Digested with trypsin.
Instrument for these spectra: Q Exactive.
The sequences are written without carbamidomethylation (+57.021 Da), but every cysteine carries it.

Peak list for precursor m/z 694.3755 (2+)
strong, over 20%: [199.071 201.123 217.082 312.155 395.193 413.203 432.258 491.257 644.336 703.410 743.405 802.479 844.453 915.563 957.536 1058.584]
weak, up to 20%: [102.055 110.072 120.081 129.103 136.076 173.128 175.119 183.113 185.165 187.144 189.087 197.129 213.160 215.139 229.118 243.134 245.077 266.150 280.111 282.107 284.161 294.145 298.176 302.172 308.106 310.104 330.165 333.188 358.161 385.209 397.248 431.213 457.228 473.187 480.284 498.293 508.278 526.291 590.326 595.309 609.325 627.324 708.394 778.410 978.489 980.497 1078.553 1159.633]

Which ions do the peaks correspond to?
| m/z | ion |
|---|---|
| 175.119 | y1 |
| 333.188 | y3 |
| 432.258 | y4 |
| 644.336 | y6 |
| 743.405 | y7 |
| 844.453 | y8 |
| 957.536 | y9 |
| 1058.584 | y10 |
| 217.082 | b2 |
| 330.165 | b3 |
| 431.213 | b4 |
| 199.071 | b2-H2O |
| 312.155 | b3-H2O |
| 413.203 | b4-H2O |
| 526.291 | b5-H2O |
| 102.055 | a1 |
| 189.087 | a2 |
| 302.172 | a3 |
| 173.128 | internal SL-CO |
| 183.113 | internal SL-H2O |
| 187.144 | internal LT-CO |
| 197.129 | internal VP |
| 201.123 | internal SL |
| 215.139 | internal LT |
| 298.176 | internal TVP |

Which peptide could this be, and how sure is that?
ESLTLTVPDVSAR
Reliability: very high, 99%

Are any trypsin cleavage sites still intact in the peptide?
No missed sites.

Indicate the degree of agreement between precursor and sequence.
The mass error is +0.7 ppm, as the calculated m/z is 694.3750.

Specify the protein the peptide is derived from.
Glucose-6-phosphate isomerase (pgi, Q1CX51), residues 409 to 421.